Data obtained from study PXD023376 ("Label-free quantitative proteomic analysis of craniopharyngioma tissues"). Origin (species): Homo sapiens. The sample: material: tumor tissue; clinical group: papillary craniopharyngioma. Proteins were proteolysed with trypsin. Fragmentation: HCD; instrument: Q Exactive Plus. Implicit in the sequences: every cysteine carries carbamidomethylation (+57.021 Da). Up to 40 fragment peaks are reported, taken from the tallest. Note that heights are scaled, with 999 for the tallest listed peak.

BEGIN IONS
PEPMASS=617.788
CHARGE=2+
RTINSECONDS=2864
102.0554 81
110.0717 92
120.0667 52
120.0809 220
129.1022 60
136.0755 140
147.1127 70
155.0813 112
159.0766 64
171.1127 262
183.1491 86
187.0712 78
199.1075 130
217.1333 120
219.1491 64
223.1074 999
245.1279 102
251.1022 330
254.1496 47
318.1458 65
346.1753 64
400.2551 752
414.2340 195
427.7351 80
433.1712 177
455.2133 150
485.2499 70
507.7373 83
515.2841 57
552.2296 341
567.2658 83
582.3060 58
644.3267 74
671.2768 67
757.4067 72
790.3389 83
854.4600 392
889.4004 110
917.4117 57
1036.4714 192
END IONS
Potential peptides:
* TPFVTHPGYDT - 99%
Elemental formula: C57H79N13O18
Intensity explained: 36%
Bond coverage: 6 of 10
From protein: Fibronectin (FN1, P02751)
Position in protein: 2111-2121
Protein's organism: Homo sapiens
Neutral mass: 1233.561 Da
Labelled peaks:
- 102.0554: y1-H2O
- 110.0717: imm. H
- 120.0667: y1
- 120.0809: imm. F
- 136.0755: imm. Y
- 171.1127: a2
- 199.1075: b2
- 318.1458: internal PGY
- 346.1753: b3
- 433.1712: internal PGYD
- 485.2499: internal FVTH
- 552.2296: y5
- 567.2658: y10^2
- 582.3060: internal PFVTH
- 671.2768: y6-H2O
- 790.3389: y7
- 889.4004: y8
- 1036.4714: y9